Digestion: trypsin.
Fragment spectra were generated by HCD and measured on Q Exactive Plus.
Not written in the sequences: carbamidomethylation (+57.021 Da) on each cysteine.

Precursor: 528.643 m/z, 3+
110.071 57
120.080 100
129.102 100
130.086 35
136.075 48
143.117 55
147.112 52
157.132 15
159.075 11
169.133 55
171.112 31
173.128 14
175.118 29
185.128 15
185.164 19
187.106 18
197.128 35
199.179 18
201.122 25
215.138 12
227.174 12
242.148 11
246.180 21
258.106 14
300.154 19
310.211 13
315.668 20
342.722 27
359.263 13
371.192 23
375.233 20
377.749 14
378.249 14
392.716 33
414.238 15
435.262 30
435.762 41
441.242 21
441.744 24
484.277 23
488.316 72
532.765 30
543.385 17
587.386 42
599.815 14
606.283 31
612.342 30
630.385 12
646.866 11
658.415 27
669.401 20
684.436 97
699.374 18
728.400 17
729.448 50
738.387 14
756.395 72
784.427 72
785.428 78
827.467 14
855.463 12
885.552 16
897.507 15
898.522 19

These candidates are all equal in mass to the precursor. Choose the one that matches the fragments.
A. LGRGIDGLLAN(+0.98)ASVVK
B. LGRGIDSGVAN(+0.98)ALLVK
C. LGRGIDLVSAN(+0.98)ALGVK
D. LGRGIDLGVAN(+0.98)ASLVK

LGRGIDSGVAN(+0.98)ALLVK, option B. b and y ion matches: 5 for A, 11 for B, 4 for C and 5 for D.

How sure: almost certain
Fragment assignments: 147.112 = y1; 246.180 = y2; 359.263 = y3; 543.385 = y5; 658.415 = y6; 729.448 = y7; 171.112 = b2; 612.342 = b6; 699.374 = b7; 756.395 = b8; 855.463 = b9; 129.102 = y1-H2O; 130.086 = y1-NH3; 738.387 = b8-H2O; 143.117 = a2; 728.400 = a8; 827.467 = a9; 258.106 = AN(+0.98)A internal; 300.154 = N(+0.98)AL internal; 371.192 = AN(+0.98)AL internal